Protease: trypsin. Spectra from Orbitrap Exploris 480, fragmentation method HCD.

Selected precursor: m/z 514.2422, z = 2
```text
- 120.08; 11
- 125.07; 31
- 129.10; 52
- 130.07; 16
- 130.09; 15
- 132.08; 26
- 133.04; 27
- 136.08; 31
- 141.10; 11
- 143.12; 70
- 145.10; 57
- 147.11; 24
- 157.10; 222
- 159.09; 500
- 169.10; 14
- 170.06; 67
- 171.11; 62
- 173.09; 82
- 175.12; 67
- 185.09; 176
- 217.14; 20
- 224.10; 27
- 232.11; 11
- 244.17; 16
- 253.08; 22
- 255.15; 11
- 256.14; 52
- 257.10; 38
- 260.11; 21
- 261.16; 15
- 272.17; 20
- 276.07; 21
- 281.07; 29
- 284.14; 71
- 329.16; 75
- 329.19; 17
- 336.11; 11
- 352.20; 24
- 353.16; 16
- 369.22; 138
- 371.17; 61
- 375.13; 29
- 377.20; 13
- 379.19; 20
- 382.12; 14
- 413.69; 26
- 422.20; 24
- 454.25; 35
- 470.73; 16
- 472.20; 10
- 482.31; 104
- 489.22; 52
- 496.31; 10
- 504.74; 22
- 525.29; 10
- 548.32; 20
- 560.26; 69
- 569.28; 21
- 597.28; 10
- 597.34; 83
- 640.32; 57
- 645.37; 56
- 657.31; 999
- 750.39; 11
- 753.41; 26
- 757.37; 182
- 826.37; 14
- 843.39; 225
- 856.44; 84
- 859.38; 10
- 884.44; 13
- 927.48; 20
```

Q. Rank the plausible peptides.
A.
1. SPWPAC[+57.0215]GPR, firm, 99%

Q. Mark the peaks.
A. 133.04 = imm. C(cam), 141.10 = int(PA-CO), 157.10 = a2, 159.09 = imm. W, 169.10 = int(PA), 175.12 = y1, 185.09 = b2, 255.15 = y2-NH3, 256.14 = int(PW-CO), 272.17 = y2, 284.14 = int(PW), 329.16 = y6++, 329.19 = y3, 353.16 = b3-H2O, 371.17 = b3, 413.69 = y7-NH3++, 422.20 = y7++, 470.73 = y8++, 472.20 = y4-NH3, 489.22 = y4, 560.26 = y5, 657.31 = y6, 826.37 = y7-NH3, 843.39 = y7

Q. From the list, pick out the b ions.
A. b2 and b3.